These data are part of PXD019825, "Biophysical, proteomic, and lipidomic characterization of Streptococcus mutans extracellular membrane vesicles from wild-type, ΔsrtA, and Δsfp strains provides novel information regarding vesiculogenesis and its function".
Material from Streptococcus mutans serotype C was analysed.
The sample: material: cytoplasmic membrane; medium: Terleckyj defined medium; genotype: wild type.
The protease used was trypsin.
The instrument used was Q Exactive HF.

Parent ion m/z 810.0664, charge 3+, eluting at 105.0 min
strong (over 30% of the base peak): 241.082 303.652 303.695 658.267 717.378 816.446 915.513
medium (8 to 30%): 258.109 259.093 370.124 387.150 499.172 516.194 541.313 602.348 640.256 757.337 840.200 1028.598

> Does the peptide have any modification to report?
Nope.

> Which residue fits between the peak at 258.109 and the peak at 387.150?
The distance between the peaks is 129.041, which fits the residue mass of glutamate (E), 129.043.

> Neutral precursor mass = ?
A neutral mass of 2427.177 Da follows from (m/z − 1.00728) × 3.

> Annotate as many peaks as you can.
602.35 y(5), 717.38 y(6) +D, 816.45 y(7) +V, 915.51 y(8) +V, 1028.60 y(9) +I, 258.11 b(2) +QE, 387.15 b(3) +E, 516.19 b(4) +E, 658.27 b(6) +AA, 757.34 b(7) +V, 241.08 b(2)-17, 370.12 b(3)-17, 499.17 b(4)-17, 640.26 b(6)-18, 259.09 internal EE

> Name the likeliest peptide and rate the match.
QEEEAAVQEEEQIVVDNLEVK
Confidence: 99%

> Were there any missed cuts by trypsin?
Zero missed sites.

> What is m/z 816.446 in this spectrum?
That's y(7) at m/z 816.446, in other words the last 7 residues (VDNLEVK), charge 1+.

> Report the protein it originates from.
ABC transporter ATP-binding protein (rgpDc, O82876), residues 255 to 275.